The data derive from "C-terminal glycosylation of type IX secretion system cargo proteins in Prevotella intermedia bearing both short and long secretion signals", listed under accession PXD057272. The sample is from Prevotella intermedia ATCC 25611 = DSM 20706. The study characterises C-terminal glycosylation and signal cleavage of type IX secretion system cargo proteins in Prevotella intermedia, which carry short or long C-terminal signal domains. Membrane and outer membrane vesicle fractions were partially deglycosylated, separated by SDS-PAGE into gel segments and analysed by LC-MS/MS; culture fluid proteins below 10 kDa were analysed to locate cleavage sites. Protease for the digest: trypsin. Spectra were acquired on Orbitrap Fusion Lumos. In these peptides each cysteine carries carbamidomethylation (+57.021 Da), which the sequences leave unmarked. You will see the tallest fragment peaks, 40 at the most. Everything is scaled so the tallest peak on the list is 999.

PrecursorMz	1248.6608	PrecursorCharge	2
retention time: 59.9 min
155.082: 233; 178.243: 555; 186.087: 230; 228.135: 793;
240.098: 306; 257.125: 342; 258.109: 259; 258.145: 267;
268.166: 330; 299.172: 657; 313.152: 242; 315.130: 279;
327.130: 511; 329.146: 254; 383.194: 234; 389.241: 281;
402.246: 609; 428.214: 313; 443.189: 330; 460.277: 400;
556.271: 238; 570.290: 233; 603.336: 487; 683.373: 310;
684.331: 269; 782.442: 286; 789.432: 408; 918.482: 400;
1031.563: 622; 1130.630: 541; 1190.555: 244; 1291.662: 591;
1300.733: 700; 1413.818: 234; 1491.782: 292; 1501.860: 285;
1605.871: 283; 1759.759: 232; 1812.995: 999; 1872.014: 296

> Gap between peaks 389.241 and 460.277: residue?
The observed gap, 71.036, agrees with the residue mass of alanine (A), 71.037.

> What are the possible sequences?
INAEQQPSQSLGIVLESVE[Methyl]ALEK [high]

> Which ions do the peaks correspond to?
ion	m/z
y3	389.24
y4	460.28
y5	603.34
y7	789.43
y8	918.48
y9	1031.56
y10	1130.63
y12	1300.73
y13	1413.82
y17	1813.00
b2	228.14
b3	299.17
b4	428.21
b5	556.27
b6	684.33
y2-H2O	258.15
internal NA	186.09
internal EQ-H2O	240.10
internal QQ	257.13
internal EQ	258.11
internal QPS	313.15
internal NAE	315.13
internal AEQ	329.15
internal NAEQ	443.19
internal PSQSLG	570.29

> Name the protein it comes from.
NigD-like protein (CLI71_01960, A0A2A6EI23), residues 142 to 164; the same sequence is also encoded elsewhere (other genes: 11).

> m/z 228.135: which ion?
Ion: b2. m/z: 228.135. Corresponds to the first 2 residues (IN), charge 1+.

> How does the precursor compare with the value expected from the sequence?
Calculation gives m/z 1248.6632, hence an error of -1.9 ppm.